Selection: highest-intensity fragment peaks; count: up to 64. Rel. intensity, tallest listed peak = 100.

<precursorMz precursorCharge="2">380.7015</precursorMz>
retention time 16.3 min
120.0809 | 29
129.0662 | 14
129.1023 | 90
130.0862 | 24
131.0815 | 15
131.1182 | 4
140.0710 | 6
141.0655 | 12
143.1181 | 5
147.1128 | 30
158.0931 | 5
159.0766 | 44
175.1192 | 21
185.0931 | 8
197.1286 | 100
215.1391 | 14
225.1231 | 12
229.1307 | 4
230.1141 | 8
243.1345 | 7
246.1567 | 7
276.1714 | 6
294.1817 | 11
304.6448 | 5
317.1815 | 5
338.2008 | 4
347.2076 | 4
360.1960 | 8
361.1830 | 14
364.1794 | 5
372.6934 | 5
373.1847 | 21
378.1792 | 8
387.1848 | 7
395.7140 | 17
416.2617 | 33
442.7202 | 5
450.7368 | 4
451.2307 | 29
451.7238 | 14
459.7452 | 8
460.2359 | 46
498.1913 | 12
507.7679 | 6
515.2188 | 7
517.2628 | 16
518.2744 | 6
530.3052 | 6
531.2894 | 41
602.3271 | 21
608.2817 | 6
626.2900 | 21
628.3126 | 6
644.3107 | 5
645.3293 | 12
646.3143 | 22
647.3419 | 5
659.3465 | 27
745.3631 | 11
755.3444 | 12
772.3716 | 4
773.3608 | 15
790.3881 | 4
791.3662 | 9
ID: TGAN(deam)GIAR
Estimated confidence: 99%
Calculated mass: 759.3875 Da
Mass error: +1.2 ppm
Matched intensity: 24%
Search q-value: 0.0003
Protein match: Complement C3 (LOC127354389, A0A8C4HN87)
Position in protein: 401-408
Measured neutral mass: 759.388 Da
Order not shown by the fragments: G5-I6
Ion assignments: 131.0815 (a2), 141.0655 (b2-H2O), 158.0931 (y1-NH3), 159.0766 (b2), 175.1192 (y1), 229.1307 (y2-NH3), 230.1141 (b3), 246.1567 (y2), 416.2617 (y4), 531.2894 (y5), 602.3271 (y6), 659.3465 (y7)

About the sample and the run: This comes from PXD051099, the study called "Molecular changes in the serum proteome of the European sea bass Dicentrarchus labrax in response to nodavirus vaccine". The sample material stems from Dicentrarchus labrax. Recorded for this sample: material: blood serum. The digesting enzyme was trypsin. MS used: Orbitrap Exploris 480.